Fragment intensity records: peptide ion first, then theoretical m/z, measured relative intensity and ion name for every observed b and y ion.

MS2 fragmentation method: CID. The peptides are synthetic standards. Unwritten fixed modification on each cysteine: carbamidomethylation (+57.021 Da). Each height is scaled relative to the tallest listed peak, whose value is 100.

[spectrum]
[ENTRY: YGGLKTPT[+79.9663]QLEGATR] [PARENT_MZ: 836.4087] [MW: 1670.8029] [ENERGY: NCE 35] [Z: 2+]
mass/charge | RA | Annotation
--- | --- | ---
276.167 | 7 | y2
278.114 | 16 | b3
347.204 | 4 | y3
359.200 | 100 | b7^2+
387.709 | 4 | y7^2+
391.198 | 27 | b4
404.225 | 34 | y4
478.216 | 21 | y8^2+
519.293 | 29 | b5
526.742 | 5 | y9^2+
533.268 | 34 | y5
570.278 | 5 | b10^2+
577.266 | 10 | y10^2+
620.340 | 75 | b6
634.800 | 7 | b11^2+
641.314 | 11 | y11^2+
646.352 | 29 | y6
663.310 | 2 | b12^2+
697.856 | 24 | y12^2+
698.829 | 3 | b13^2+
717.393 | 17 | b7
726.366 | 29 | y13^2+
749.353 | 16 | b14^2+
754.877 | 14 | y14^2+
774.410 | 52 | y7
898.407 | 6 | b8
955.424 | 30 | y8
1026.466 | 9 | b9
1052.477 | 67 | y9
1139.550 | 9 | b10
1153.525 | 27 | y10
1268.592 | 9 | b11
1281.620 | 9 | y11
1325.614 | 3 | b12
1396.651 | 3 | b13
1497.698 | 4 | b14
1508.747 | 1 | y14

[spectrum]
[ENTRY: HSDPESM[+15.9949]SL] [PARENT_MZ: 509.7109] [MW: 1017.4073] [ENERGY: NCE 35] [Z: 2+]
mass/charge | RA | Annotation
--- | --- | ---
219.134 | 54 | y2
225.098 | 1 | b2
340.125 | 12 | b3
366.169 | 16 | y3
400.648 | 10 | b7^2+
444.164 | 100 | b8^2+
453.201 | 41 | y4
566.221 | 46 | b5
653.253 | 16 | b6
679.297 | 13 | y6
800.288 | 96 | b7
887.320 | 47 | b8

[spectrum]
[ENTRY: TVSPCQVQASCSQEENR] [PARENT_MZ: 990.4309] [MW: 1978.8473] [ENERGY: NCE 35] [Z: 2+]
mass/charge | RA | Annotation
--- | --- | ---
418.204 | 2 | y3
547.247 | 5 | y4
673.297 | 1 | b6
675.306 | 3 | y5
762.338 | 6 | y6
772.366 | 6 | b7
798.331 | 2 | y13^2+
846.857 | 100 | y14^2+
890.373 | 96 | y15^2+
900.424 | 4 | b8
922.368 | 7 | y7
971.461 | 5 | b9
1009.400 | 22 | y8
1058.494 | 2 | b10
1080.438 | 19 | y9
1208.496 | 25 | y10
1218.524 | 2 | b11
1307.564 | 6 | y11
1433.615 | 3 | b13
1435.623 | 3 | y12
1562.657 | 2 | b14
1691.700 | 1 | b15
1692.706 | 2 | y14
1805.743 | 1 | b16

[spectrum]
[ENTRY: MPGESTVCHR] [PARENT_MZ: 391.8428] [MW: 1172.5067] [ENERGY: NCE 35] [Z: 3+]
mass/charge | RA | Annotation
--- | --- | ---
229.101 | 1 | b2
236.608 | 1 | y3^2+
286.122 | 1 | b3
312.178 | 2 | y2
380.182 | 6 | y6^2+
472.209 | 8 | y3
473.214 | 25 | y8^2+
500.205 | 1 | b9^2+
521.740 | 100 | y9^2+
571.277 | 2 | y4
603.244 | 2 | b6

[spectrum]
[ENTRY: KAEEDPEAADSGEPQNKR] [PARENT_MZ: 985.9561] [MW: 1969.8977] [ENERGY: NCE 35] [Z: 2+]
mass/charge | RA | Annotation
--- | --- | ---
329.182 | 2 | b3
417.257 | 2 | y3
573.251 | 55 | b5
642.368 | 31 | y5
699.834 | 13 | y13^2+
757.348 | 2 | y14^2+
771.411 | 2 | y6
799.347 | 7 | b7
828.432 | 7 | y7
870.384 | 6 | b8
886.390 | 5 | y16^2+
898.900 | 2 | b17^2+
915.464 | 60 | y8
921.909 | 12 | y17^2+
941.421 | 8 | b9
1030.491 | 11 | y9
1056.448 | 40 | b10
1101.528 | 7 | y10
1143.480 | 2 | b11
1172.565 | 12 | y11
1200.501 | 2 | b12
1301.608 | 3 | y12
1329.544 | 14 | b13
1398.661 | 100 | y13
1513.688 | 5 | y14
1642.730 | 2 | y15
1668.698 | 2 | b16
1796.793 | 7 | b17
1842.810 | 1 | y17

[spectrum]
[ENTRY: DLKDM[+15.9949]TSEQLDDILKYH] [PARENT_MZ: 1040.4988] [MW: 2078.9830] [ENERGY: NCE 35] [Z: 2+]
mass/charge | RA | Annotation
--- | --- | ---
319.140 | 13 | y2
447.235 | 16 | y3
472.240 | 13 | b4
560.319 | 13 | y4
619.276 | 3 | b5
673.403 | 26 | y5
720.323 | 3 | b6
788.430 | 42 | y6
804.882 | 6 | y13^2+
862.396 | 16 | y14^2+
881.432 | 3 | b15^2+
903.457 | 16 | y7
926.443 | 26 | y15^2+
936.398 | 10 | b8
962.964 | 35 | b16^2+
982.985 | 100 | y16^2+
1016.541 | 16 | y8
1064.456 | 6 | b9
1144.600 | 13 | y9
1177.541 | 10 | b10
1273.642 | 10 | y10
1292.568 | 42 | b11
1360.674 | 16 | y11
1407.594 | 29 | b12
1461.722 | 13 | y12
1520.678 | 13 | b13
1608.757 | 16 | y13
1633.763 | 19 | b14
1723.784 | 10 | y14
1761.858 | 16 | b15
1924.921 | 6 | b16

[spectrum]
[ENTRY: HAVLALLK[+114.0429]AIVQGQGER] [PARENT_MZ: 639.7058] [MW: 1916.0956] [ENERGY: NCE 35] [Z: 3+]
mass/charge | RA | Annotation
--- | --- | ---
209.103 | 4 | b2
211.132 | 1 | b4^2+
245.124 | 1 | y4^2+
246.650 | 1 | b5^2+
304.162 | 1 | y2
308.172 | 3 | b3
337.664 | 12 | y6^2+
361.183 | 8 | y3
387.199 | 1 | y7^2+
421.256 | 4 | b4
443.741 | 2 | y8^2+
479.259 | 2 | y9^2+
480.803 | 6 | b8^2+
489.242 | 4 | y4
492.293 | 12 | b5
516.322 | 6 | b9^2+
546.263 | 37 | y5
572.864 | 14 | b10^2+
600.328 | 11 | y10^2+
605.377 | 29 | b6
622.398 | 100 | b11^2+
656.870 | 15 | y11^2+
674.322 | 27 | y6
686.427 | 6 | b12^2+
713.412 | 4 | y12^2+
714.938 | 2 | b13^2+
718.461 | 46 | b7
748.931 | 4 | y13^2+
773.390 | 40 | y7
778.967 | 5 | b14^2+
805.473 | 8 | y14^2+
807.478 | 3 | b15^2+
855.007 | 17 | y15^2+
871.999 | 4 | b16^2+
886.474 | 18 | y8
890.526 | 4 | y16^2+
957.511 | 18 | y9
960.599 | 5 | b8
1031.636 | 2 | b9
1199.649 | 2 | y10

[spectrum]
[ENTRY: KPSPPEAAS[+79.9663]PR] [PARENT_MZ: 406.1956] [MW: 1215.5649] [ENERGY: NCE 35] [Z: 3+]
mass/charge | RA | Annotation
--- | --- | ---
136.589 | 7 | y2^2+
157.097 | 10 | b3^2+
175.119 | 22 | y1
205.624 | 3 | b4^2+
226.155 | 100 | b2
254.150 | 62 | b5^2+
255.607 | 50 | y4^2+
272.172 | 62 | y2
291.126 | 93 | y5^2+
313.187 | 16 | b3
318.671 | 77 | b6^2+
354.190 | 79 | b7^2+
355.647 | 13 | y6^2+
389.708 | 32 | b8^2+
410.240 | 47 | b4
439.170 | 32 | y3
452.700 | 22 | y8^2+
473.208 | 43 | b9^2+
496.216 | 92 | y9^2+
507.293 | 44 | b5
510.207 | 82 | y4
521.734 | 30 | b10^2+
544.742 | 12 | y10^2+
581.244 | 96 | y5
636.335 | 53 | b6
707.372 | 8 | b7
710.287 | 11 | y6
807.340 | 2 | y7

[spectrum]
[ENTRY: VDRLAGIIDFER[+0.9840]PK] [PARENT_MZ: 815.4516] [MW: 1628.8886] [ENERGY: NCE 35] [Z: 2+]
mass/charge | RA | Annotation
--- | --- | ---
244.166 | 18 | y2
371.204 | 6 | b3
401.251 | 8 | y3
477.274 | 1 | b9^2+
484.288 | 2 | b4
509.782 | 1 | y8^2+
530.293 | 5 | y4
538.293 | 6 | y9^2+
550.809 | 1 | b10^2+
555.325 | 5 | b5
573.811 | 2 | y10^2+
612.346 | 3 | b6
615.330 | 3 | b11^2+
630.353 | 1 | y11^2+
677.362 | 43 | y5
693.872 | 3 | b12^2+
708.404 | 47 | y12^2+
725.430 | 23 | b7
742.399 | 3 | b13^2+
765.917 | 4 | y13^2+
792.389 | 13 | y6
838.515 | 16 | b8
905.473 | 4 | y7
953.541 | 100 | b9
1018.557 | 3 | y8
1075.578 | 6 | y9
1100.610 | 30 | b10
1146.615 | 2 | y10
1229.652 | 40 | b11
1259.699 | 3 | y11
1386.738 | 29 | b12
1483.790 | 3 | b13

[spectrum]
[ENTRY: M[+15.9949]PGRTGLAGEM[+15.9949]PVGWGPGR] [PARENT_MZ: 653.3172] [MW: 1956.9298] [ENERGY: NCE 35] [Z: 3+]
mass/charge | RA | Annotation
--- | --- | ---
245.095 | 2 | b2
329.193 | 6 | y3
386.215 | 29 | y4
400.708 | 2 | b8^2+
413.222 | 32 | y8^2+
429.219 | 3 | b9^2+
458.218 | 3 | b4
486.740 | 11 | y9^2+
493.740 | 15 | b10^2+
551.261 | 4 | y10^2+
559.266 | 7 | b5
567.258 | 100 | b11^2+
572.294 | 15 | y5
579.772 | 12 | y11^2+
615.784 | 13 | b12^2+
616.287 | 10 | b6
629.315 | 50 | y6
665.318 | 19 | b13^2+
671.832 | 2 | y13^2+
693.829 | 17 | b14^2+
700.343 | 2 | y14^2+
728.384 | 8 | y7
729.371 | 10 | b7
750.867 | 2 | y15^2+
786.869 | 34 | b15^2+
800.408 | 17 | b8
815.379 | 12 | b16^2+
825.437 | 82 | y8
828.917 | 2 | y16^2+
857.430 | 13 | b9
863.906 | 3 | b17^2+
892.416 | 3 | b18^2+
905.954 | 3 | y18^2+
972.472 | 7 | y9
986.472 | 12 | b10
1133.508 | 17 | b11
1158.536 | 2 | y11